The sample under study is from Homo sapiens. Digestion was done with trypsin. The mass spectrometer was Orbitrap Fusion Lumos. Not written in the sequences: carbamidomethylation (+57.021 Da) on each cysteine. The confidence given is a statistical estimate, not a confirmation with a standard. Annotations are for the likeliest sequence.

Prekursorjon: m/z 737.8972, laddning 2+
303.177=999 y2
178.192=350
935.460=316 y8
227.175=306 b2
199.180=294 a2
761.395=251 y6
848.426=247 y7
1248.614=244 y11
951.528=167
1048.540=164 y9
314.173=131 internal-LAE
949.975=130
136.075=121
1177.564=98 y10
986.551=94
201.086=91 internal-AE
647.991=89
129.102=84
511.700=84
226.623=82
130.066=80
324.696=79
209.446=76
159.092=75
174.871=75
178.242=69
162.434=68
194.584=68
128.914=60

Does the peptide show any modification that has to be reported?
Yep: deamidation on N11.

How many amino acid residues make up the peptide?
13 amino acid residues.

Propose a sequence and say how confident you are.
LLAELSSPFVN(deam)QR
Certainty: high, 98%
Could also be: none

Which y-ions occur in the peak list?
y2, y6, y7, y8, y9, y10 and y11.

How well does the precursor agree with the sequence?
The theoretical m/z is 737.8986, which gives an error of -2.0 ppm.

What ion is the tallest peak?
Peak m/z 303.177 -> y2: the last 2 residues (QR), charge 1+.